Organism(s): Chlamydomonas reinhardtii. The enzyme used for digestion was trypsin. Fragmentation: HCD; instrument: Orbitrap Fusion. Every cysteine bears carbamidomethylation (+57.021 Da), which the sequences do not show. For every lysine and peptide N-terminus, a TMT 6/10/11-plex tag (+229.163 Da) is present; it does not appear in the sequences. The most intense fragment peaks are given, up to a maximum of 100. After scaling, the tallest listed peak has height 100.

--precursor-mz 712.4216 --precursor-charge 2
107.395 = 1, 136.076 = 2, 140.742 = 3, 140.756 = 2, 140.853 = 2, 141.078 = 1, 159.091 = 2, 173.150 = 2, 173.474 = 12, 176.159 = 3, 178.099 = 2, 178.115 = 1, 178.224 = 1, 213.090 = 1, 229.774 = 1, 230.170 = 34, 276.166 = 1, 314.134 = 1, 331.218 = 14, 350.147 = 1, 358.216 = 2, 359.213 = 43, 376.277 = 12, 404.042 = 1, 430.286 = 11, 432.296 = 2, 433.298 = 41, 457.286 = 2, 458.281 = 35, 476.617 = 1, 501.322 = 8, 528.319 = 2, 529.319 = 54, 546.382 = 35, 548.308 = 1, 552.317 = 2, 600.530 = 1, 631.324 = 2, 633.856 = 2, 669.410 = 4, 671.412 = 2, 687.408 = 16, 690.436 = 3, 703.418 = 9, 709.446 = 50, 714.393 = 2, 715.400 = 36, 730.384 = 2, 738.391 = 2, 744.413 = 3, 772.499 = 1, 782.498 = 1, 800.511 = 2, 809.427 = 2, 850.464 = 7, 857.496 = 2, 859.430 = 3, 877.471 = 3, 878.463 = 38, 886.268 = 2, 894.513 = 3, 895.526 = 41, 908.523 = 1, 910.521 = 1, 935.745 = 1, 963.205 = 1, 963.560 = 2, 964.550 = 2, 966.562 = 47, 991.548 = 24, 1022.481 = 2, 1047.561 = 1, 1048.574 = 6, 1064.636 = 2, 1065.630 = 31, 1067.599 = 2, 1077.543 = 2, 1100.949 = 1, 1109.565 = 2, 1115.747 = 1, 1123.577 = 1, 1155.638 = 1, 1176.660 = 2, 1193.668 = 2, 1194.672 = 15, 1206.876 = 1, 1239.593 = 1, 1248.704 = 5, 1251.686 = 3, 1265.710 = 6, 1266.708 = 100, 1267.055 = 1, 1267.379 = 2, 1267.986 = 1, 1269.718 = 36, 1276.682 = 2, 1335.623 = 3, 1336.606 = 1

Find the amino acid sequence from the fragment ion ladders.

Converting the precursor at m/z 712.4216 (2+) to neutral mass gives 1422.829 Da.

y series from the C-terminal end, starting value H2O + H+ (19.018):
y1 376.277: +357.259 = K(+229.16)
y2 433.298: +57.021 = G
y3 546.382: +113.084 = L/I
y4 709.446: +163.064 = Y
y5 895.526: +186.080 = W
y6 966.562: +71.036 = A
y7 1065.630: +99.068 = V
Going from the last y ion to the whole peptide (MH+): 358.21 = E with the terminal +229.16

b series | from N-terminus | start H+ (1.007):
b1 359.213: +358.206 = E with the terminal +229.16
b2 458.281: +99.068 = V
b3 529.319: +71.038 = A
b4 715.400: +186.081 = W
b5 878.463: +163.063 = Y
b6 991.548: +113.085 = L/I
b7 1048.574: +57.026 = G
Last b -> MH+ - H2O (whole peptide): 357.25 = K(+229.16)

The assignment is EVAWYLGK, and calculation gives its mass as 1422.828 Da. Caveat: nothing in these steps tells L from I.

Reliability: high, 99%
Fragment assignments: 136.076 = imm(Y), 159.091 = imm(W), 230.170 = intact tag, 331.218 = a1, 359.213 = b1, 376.277 = y1, 430.286 = a2, 433.298 = y2, 458.281 = b2, 501.322 = a3, 529.319 = b3, 546.382 = y3, 687.408 = a4, 703.418 = precursor-H2O++, 709.446 = y4, 715.400 = b4, 850.464 = a5, 878.463 = b5, 895.526 = y5, 966.562 = y6, 991.548 = b6, 1048.574 = b7, 1065.630 = y7